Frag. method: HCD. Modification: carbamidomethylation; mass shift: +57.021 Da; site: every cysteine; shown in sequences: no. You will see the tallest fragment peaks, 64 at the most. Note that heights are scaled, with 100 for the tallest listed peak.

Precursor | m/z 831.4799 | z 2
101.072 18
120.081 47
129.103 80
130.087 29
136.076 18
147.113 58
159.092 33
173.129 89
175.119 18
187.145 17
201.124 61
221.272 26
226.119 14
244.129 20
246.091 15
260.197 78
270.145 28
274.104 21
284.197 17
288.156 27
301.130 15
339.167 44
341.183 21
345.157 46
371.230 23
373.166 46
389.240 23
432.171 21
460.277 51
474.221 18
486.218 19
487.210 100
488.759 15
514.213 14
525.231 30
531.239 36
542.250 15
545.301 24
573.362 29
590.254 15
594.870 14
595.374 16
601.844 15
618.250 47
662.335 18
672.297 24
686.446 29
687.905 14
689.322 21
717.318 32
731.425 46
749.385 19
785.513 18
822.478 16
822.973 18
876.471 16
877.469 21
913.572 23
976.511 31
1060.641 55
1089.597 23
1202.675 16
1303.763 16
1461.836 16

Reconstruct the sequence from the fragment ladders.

The precursor's neutral mass is 1660.945 Da, given m/z 831.4799 and charge 2+.

y series, read from the C-terminus, starting from water plus a proton (19.018):
y1 147.113: +128.095 = K
y2 260.197: +113.084 = L/I
y3 389.240: +129.043 = E
y4 460.277: +71.037 = A
y5 573.362: +113.085 = L/I
y6 686.446: +113.084 = L/I
y7 785.513: +99.067 = V
y8 913.572: +128.059 = Q
y9 1060.641: +147.069 = F
y11 1303.763: +243.122 = maybe D + K, or R + S; order not shown
y13 1461.836: +158.073 = maybe A + S, or G + T; order not shown
From the last y ion to the whole peptide (MH+): 200.12 = maybe L/I + S, or T + V; order not shown

b-ion series, N-terminus onward, starting at 1.007 (a proton):
b2 201.124: +200.117 = maybe L/I + S, or T + V; order not shown
b3 288.156: +87.032 = S
b 474.221: +186.065 = maybe W, or A + D, or E + G; order not shown
b 749.385: +275.164 = maybe F + K; order not shown
b 976.511: +227.126 = maybe A + R, or L/I + N, or Q + V; order not shown
b 1089.597: +113.086 = L/I
b 1202.675: +113.078 = L/I

Across the two ladders, b 288.156 to the complement of y 1303.763: 71.04 = A
Across the two ladders, b 474.221 to the complement of y 1303.763: 115.02 = D
Across the two ladders, b 474.221 to the complement of y 1060.641: 128.10 = K

That gives [gap 200.117]SADKFQVLLAELK; these steps do not settle the rest. I and L are not distinguished.

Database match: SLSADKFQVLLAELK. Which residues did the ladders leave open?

200.117 Da is SL, whose residues add up to 200.116.
Total: 1660.940 Da calculated, 1660.945 Da from the precursor.

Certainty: near certain, 99%
Labelled peaks: immonium Q (101.07) | immonium F (120.08) | y1-H2O (129.10) | y1-NH3 (130.09) | y1 (147.11) | a2 (173.13) | b2 (201.12) | int DK (244.13) | y2 (260.20) | b3-H2O (270.15) | int SAD (274.10) | b3 (288.16) | b4-H2O (341.18) | y3-H2O (371.23) | y3 (389.24) | y4 (460.28) | b5 (474.22) | b9++ (488.76) | b10++ (545.30) | y5 (573.36) | y10++ (594.87) | y10++ M+1 (595.37) | b11++ (601.84) | y6 (686.45) | y12++ (687.91) | y13++ (731.43) | b7 (749.39) | y7 (785.51) | p-H2O++ (822.48) | p-NH3++ (822.97) | y8 (913.57) | b9 (976.51) | y9 (1060.64) | b10 (1089.60) | b11 (1202.68) | y11 (1303.76) | y13 (1461.84)